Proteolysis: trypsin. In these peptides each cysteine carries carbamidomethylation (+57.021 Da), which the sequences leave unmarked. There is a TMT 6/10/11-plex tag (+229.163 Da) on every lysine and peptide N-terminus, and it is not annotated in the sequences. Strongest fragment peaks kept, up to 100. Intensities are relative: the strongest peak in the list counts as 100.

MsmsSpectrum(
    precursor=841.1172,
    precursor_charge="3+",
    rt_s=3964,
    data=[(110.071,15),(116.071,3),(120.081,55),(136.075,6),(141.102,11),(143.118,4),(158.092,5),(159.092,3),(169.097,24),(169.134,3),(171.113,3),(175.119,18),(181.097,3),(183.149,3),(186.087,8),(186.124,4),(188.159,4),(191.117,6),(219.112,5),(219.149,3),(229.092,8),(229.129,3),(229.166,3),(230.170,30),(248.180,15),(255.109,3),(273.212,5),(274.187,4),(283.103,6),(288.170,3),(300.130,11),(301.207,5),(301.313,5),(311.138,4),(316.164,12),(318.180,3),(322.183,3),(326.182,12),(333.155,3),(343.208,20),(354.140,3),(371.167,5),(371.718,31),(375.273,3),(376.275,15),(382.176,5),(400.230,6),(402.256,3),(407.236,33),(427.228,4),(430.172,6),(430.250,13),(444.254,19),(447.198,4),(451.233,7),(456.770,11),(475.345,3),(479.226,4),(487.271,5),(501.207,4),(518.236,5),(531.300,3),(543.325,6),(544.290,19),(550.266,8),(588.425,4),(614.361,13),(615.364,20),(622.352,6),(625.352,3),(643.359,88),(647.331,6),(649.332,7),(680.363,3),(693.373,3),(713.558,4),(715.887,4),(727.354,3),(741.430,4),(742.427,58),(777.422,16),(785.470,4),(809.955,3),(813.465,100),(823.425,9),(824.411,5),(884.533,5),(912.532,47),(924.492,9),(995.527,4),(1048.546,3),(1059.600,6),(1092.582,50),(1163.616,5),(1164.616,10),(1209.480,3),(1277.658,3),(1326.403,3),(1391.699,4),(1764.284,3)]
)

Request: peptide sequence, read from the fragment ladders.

From precursor m/z 841.1172 and charge 3+, the neutral mass comes to 2520.330 Da.

Beginning at water plus a proton (19.018), read the y ions from the C-terminus:
y1 175.119: +156.101 = R
y3 343.208: +168.089 = tentatively A + P, order unknown
y4 444.254: +101.046 = T
y5 543.325: +99.071 = V
y6 614.361: +71.036 = A
y7 777.422: +163.061 = Y
y8 924.492: +147.070 = F
y9 995.527: +71.035 = A
y10 1092.582: +97.055 = P
y11 1163.616: +71.034 = A
y12 1277.658: +114.042 = N
y13 1391.699: +114.041 = N
From the final y ion to the full peptide (MH+): 1129.64 = a gap of unknown composition

b series, read from the N-terminus, starting from a proton (1.007):
b1 301.207: +300.200 = A with the terminal +229.16
b2 430.250: +129.043 = E
b3 487.271: +57.021 = G
b4 544.290: +57.019 = G
b5 643.359: +99.069 = V
b6 742.427: +99.068 = V
b7 813.465: +71.038 = A
b8 912.532: +99.067 = V
b9 1059.600: +147.068 = F

The complement of y 1391.699 lies 71.05 from b 1059.600: A

Reading, N- to C-terminus: AEGGVVAVFANNAPAFYAVT(168.089 Da)R (unresolved stretches are given as masses).

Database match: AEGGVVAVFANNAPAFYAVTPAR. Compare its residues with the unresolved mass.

PA accounts for the 168.089 gap (calc. 168.090).
The peptide's calculated mass is 2520.333 Da.

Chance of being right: 99%
Assignments: imm F (120.081) | imm Y (136.075) | internal AP-CO (141.102) | internal VA-CO (143.118) | y1-NH3 (158.092) | internal AP (169.097) | internal VA (171.113) | y1 (175.119) | internal AN (186.087) | internal FA-CO (191.117) | internal FA (219.112) | internal NN (229.092) | y2-NH3 (229.129) | whole tag (230.170) | a1 (273.212) | internal ANN (300.130) | b1 (301.207) | internal FY (311.138) | internal PAF (316.164) | internal AVF (318.180) | y3-NH3 (326.182) | internal FAN (333.155) | y3 (343.208) | internal ANNA (371.167) | internal AFY (382.176) | a2 (402.256) | y4-NH3 (427.228) | b2 (430.250) | y4 (444.254) | internal FANN (447.198) | internal PAFY (479.226) | b3 (487.271) | y5 (543.325) | b4 (544.290) | internal PAFYA (550.266) | y6 (614.361) | a5 (615.364) | b5-H2O (625.352) | b5 (643.359) | internal PAFYAV (649.332) | b6 (742.427) | y7 (777.422) | a7 (785.470) | b7 (813.465) | a8 (884.533) | b8 (912.532) | y8 (924.492) | y9 (995.527) | b9 (1059.600) | y10 (1092.582) | y11 (1163.616) | y12 (1277.658) | y13 (1391.699)